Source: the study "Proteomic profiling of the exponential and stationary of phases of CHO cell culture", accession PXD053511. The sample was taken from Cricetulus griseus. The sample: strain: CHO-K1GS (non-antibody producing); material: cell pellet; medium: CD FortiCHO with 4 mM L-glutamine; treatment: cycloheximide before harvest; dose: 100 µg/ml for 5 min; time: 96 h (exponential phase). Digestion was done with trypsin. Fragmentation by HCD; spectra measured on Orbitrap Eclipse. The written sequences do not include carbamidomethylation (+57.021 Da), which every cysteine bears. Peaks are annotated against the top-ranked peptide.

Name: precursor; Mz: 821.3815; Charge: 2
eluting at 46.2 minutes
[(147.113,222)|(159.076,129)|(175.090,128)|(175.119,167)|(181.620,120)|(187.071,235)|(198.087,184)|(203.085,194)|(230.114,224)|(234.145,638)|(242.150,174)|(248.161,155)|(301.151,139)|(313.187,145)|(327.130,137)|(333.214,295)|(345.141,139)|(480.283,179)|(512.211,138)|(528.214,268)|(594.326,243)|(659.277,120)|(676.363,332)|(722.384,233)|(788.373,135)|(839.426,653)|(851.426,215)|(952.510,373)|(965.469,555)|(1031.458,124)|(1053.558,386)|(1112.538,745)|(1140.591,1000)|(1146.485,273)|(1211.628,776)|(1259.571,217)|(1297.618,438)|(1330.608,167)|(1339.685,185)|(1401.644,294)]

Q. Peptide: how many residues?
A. It has 15 residues.

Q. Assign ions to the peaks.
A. 147.113 y1 +K, 234.145 y2 +S, 333.214 y3 +V, 480.283 y4 +F, 594.326 y5 +N, 722.384 y6 +Q, 851.426 y7 +E, 965.469 y8 +N, 1112.538 y9 +F, 1297.618 y11 +GQ, 159.076 b2 +GT, 345.141 b4 +GE, 198.087 b3-H2O, 327.130 b4-H2O, 512.211 b6-H2O, 659.277 b7-H2O, 187.071 int. GE

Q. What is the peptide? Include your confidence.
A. GTGEGQFNEQNFVSK
Estimated confidence: 99%
Likely interfering peptide: MATQASTLYSNNITK, charge 2, m/z 821.91; its peaks: 203.085 b2, 248.161 y2, 676.363 y6, 839.426 y7, 952.510 y8, 1053.558 y9, 1140.591 y10, 1211.628 y11, 1339.685 y12